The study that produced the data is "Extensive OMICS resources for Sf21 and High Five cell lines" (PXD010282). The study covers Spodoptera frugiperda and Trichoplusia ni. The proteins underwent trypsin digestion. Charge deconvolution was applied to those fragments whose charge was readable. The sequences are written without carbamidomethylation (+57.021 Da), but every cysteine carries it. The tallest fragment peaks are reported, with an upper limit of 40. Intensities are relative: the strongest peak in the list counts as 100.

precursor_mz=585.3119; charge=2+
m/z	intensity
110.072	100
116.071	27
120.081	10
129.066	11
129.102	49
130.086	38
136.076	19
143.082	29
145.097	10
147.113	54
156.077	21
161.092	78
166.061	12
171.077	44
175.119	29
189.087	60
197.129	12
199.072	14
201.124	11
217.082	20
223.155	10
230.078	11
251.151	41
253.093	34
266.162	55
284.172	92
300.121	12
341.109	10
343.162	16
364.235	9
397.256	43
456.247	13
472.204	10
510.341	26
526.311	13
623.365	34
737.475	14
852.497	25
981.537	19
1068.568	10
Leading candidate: TSEDNLIIHK
Confidence in the match: 99%
Molecular formula: C50H84N14O18; Error: +0.4 ppm; Intensity explained: 75%; Cleavages seen: 8 of 9; Measured neutral mass: 1168.609 Da; Residues the ladder does not order: N5-L6
Annotated peaks: 110.072 [Imm-H] | 129.102 [y_1-H2O] | 130.086 [y_1-NH3] | 147.113 [y_1] | 161.092 [a_2] | 171.077 [b_2-H2O] | 189.087 [b_2] | 199.072 [internal SE-H2O] | 217.082 [internal SE] | 223.155 [internal IH-CO] | 230.078 [internal DN] | 251.151 [internal IH] | 266.162 [y_2-H2O] | 284.172 [y_2] | 300.121 [b_3-H2O] | 343.162 [internal DNL] | 364.235 [internal IIH] | 397.256 [y_3] | 456.247 [internal DNLI] | 472.204 [internal EDNL] | 510.341 [y_4] | 737.475 [y_6] | 852.497 [y_7] | 981.537 [y_8] | 1068.568 [y_9]